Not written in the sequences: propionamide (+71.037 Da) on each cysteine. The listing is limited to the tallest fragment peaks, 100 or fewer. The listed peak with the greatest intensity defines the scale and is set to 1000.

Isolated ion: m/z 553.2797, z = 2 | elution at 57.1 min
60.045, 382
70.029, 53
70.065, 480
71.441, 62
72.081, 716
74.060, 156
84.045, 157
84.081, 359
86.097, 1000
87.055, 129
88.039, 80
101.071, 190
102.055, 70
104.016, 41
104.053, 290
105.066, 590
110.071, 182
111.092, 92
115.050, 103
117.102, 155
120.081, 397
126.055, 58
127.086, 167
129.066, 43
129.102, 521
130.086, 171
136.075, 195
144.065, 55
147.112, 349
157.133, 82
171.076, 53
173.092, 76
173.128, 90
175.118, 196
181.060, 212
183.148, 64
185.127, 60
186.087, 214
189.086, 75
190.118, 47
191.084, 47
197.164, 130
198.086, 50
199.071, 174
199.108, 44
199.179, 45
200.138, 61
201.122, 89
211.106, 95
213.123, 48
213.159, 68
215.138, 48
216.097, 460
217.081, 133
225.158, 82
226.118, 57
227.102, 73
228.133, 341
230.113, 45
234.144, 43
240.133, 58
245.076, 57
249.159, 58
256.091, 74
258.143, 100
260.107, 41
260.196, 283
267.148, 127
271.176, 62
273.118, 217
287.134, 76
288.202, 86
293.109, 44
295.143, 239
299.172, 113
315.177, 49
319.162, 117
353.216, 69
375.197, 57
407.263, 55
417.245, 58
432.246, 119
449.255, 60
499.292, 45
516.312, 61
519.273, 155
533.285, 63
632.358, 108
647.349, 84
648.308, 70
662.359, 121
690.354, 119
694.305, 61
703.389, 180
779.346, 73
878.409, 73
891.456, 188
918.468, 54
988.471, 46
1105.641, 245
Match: VQVMDACLR
Estimated confidence: confident
Formula: C45H80N14O14S2
Intensity explained: 26%
Bond coverage: 6 of 8
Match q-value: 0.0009
Protein's organism: Homo sapiens
Stretches of unproven order: V1-Q2, A6-C7
Interpreted peaks: 72.081 is V immonium, 84.045 is Q-NH3 immonium, 86.097 is L/I immonium, 88.039 is D immonium, 101.071 is Q immonium, 104.053 is M immonium, 175.118 is y1, 200.138 is a2, 211.106 is b2-NH3, 228.133 is b2, 267.148 is y4++, 271.176 is y2-NH3, 288.202 is y2, 533.285 is y4, 648.308 is y5, 779.346 is y6, 878.409 is y7, 988.471 is y8-H2O
Another precursor seems to contribute: SQGMALSLGDK (2+, m/z 553.78): 147.112 is y1, 216.097 is b2, 273.118 is b3, 319.162 is y3, 432.246 is y4, 519.273 is y5, 632.358 is y6, 891.456 is y9

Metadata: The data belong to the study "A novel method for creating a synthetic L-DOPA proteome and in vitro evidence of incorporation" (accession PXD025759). organism=Homo sapiens. The protease here was trypsin. Acquisition was done on Q Exactive.